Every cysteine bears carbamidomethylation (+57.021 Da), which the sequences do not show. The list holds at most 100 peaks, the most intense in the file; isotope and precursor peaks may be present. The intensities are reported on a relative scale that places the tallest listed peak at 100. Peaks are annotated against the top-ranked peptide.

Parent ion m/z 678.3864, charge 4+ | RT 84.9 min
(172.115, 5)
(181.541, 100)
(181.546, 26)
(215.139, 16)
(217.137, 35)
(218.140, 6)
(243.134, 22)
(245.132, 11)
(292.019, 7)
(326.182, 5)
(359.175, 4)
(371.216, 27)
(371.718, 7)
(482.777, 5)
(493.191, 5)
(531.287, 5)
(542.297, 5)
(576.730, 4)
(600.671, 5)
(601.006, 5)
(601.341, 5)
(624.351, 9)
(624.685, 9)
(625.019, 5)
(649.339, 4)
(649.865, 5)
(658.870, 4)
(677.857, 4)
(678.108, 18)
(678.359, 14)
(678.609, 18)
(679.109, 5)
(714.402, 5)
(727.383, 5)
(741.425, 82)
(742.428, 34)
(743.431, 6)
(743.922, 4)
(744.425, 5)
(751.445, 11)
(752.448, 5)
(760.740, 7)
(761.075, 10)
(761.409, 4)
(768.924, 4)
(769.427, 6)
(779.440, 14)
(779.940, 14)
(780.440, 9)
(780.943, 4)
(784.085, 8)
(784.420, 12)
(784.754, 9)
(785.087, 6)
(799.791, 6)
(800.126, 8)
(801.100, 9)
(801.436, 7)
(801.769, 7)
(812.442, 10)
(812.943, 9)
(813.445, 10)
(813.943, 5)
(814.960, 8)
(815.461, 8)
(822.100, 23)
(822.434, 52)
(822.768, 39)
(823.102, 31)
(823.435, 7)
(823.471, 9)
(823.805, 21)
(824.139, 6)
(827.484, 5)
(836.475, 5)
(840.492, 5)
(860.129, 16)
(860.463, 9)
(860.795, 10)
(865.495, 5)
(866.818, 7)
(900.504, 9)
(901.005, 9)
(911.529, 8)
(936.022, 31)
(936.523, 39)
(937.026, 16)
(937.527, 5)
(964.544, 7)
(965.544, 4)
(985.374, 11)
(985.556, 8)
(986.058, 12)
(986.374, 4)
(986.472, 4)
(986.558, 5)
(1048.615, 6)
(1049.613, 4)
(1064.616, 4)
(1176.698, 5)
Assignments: 531.287: y4, 741.425: y6 +PL, 371.216: y6(2+), 840.492: y7 +V, 911.529: y8 +A, 799.791: y21(3+), 823.471: y22(3+) +A, 243.134: b2 +LE, 836.475: b15(2+), 900.504: b16(2+) +Q, 600.671: b16(3+), 936.022: b17(2+) +A, 624.351: b17(3+), 985.556: b18(2+) +V, 215.139: a2, 371.718: y6(2+) M+1, 601.006: b16(3+) M+1, 601.341: b16(3+) M+2, 624.685: b17(3+) M+1, 625.019: b17(3+) M+2, 742.428: y6 M+1, 743.431: y6 M+2, 800.126: y21(3+) M+1, 823.805: y22(3+) M+1, 824.139: y22(3+) M+2, 901.005: b16(2+) M+1, 936.523: b17(2+) M+1, 937.026: b17(2+) M+2, 937.527: b17(2+) M+3, 986.058: b18(2+) M+1, 986.558: b18(2+) M+2
Candidate: LEAPLEELRALHSVLQAVPLNELR
Match probability: 90%
PTMs: none; Formula: C121H204N34O36; Calculated mass: 2709.5177 Da; Explained intensity: 37%; Bond coverage: 7 of 23; Source protein: 26S proteasome non-ATPase regulatory subunit 5 (PSMD5, Q16401); Position in protein: 15-38; Measured neutral mass: 2709.516 Da; Stretches of unproven order: L1-E2, P4-L15, P19-L20, N21-R24

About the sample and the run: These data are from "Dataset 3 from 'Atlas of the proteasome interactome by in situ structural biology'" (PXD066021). Derived from Homo sapiens. Conditions of this sample: strain: HCT116; material: cells; genotype: RPN11 biotin-TEV tagged knock-in; treatment: in situ SDA UV crosslinking. The enzyme used for digestion was trypsin. Instrument | Orbitrap Eclipse.